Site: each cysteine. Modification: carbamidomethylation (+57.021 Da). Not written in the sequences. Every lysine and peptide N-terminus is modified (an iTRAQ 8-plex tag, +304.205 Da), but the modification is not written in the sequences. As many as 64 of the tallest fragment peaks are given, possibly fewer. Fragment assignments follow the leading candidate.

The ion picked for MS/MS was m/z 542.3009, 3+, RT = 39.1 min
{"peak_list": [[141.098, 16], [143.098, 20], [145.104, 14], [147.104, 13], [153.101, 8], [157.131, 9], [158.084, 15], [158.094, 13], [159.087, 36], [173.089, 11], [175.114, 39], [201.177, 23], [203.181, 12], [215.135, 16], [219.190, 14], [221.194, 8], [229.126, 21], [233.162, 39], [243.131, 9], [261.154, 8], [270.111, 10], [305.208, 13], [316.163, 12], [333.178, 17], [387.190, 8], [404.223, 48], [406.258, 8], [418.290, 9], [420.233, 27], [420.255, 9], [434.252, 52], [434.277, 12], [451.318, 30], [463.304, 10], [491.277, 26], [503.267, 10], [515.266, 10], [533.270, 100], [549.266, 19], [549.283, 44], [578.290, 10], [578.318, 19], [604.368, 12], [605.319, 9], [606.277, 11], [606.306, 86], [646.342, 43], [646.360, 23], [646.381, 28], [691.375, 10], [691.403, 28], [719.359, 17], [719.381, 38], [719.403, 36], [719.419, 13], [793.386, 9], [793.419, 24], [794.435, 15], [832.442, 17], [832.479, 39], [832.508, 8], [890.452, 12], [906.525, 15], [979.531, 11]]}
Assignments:
404.223 y4
533.270 y5
646.360 y6
793.419 y7
434.252 b1
549.283 b2
606.306 b3
719.381 b4
832.479 b5
979.531 b6
158.094 y1-NH3
229.126 y2-NH3
316.163 y3-NH3
515.266 y5-H2O
406.258 a1
578.318 a3
Best match: EN[Deamidated]GLLFLEASAR
Chance of being right: 99%
Alternative assignments: none in contention
Modifications: deamidation on N2 | Chemical formula: C65[13C]7H117N18[15N]O23 | Monoisotopic mass: 1623.8775 Da | Precursor mass error: +2.1 ppm | Matched intensity: 41% | Precursor neutral mass: 1623.881 Da

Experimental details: The sample was taken from Arachis hypogaea. Conditions of this sample: run type: fraction series; material: shell; extract: high-pH reversed-phase peptide fraction; itraq channels: mixed treatment conditions. Proteins were cut into peptides with trypsin. Run on TripleTOF 5600.